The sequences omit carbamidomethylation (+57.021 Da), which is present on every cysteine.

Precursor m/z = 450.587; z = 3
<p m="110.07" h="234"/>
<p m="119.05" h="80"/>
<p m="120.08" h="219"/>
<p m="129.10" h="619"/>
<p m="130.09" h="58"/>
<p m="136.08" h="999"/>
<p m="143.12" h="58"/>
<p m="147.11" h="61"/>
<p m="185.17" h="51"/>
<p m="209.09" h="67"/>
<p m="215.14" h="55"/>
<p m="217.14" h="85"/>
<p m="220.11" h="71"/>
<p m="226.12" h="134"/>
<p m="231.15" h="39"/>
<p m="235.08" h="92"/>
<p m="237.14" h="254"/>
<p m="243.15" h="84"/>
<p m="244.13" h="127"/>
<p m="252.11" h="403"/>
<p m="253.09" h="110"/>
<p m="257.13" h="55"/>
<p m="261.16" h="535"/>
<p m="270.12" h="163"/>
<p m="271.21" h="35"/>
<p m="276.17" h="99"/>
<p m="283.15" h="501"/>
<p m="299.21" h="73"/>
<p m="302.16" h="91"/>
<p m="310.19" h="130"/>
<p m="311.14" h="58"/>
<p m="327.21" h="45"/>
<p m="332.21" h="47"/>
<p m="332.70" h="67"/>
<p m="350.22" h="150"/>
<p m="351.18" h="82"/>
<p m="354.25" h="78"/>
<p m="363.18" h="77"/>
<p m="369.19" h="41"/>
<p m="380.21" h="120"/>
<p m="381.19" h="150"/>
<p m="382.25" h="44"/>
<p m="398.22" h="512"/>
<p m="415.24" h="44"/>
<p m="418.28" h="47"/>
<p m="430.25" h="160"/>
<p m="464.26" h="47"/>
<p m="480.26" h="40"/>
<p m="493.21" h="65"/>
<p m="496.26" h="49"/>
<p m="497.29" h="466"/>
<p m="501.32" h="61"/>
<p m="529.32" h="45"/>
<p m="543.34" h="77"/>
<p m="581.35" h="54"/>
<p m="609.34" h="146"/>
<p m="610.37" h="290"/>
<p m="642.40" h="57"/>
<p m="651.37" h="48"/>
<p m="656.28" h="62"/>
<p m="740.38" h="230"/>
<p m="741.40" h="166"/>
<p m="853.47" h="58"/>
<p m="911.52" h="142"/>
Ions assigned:
immonium H 110.07
immonium F 120.08
y1-H2O+ 129.10
y1-NH3+ 130.09
immonium Y 136.08
y1+ 147.11
internal-VH 237.14
y2-H2O+ 243.15
y2-NH3+ 244.13
internal-HN 252.11
y2+ 261.16
internal-FK 276.17
a2+ 283.15
internal-KGL 299.21
internal-GLM 302.16
b2+ 311.14
internal-LVH 350.22
internal-VHN 351.18
y3-H2O+ 380.21
y3-NH3+ 381.19
y3+ 398.22
internal-GLML 415.24
internal-KGLM 430.25
internal-LVHN 464.26
y4-NH3+ 480.26
b4+ 496.26
y4+ 497.29
a5+ 581.35
b5+ 609.34
y5+ 610.37
b6+ 740.38
y6+ 741.40
b7+ 853.47
y8+ 911.52
Match: YFKGLMLVHNK (confidence 0.99)
Calculated monoisotopic mass: 1348.7326 Da
Bonds covered: 9 of 10
Source protein: Glucosamine-6-phosphate deaminase 1 (GNPDA1, P46926)
Position in protein: 254-264
Species: Homo sapiens
Neutral mass: 1348.739 Da

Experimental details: Species sampled: Homo sapiens. enzyme=trypsin. Fragmentation used: HCD.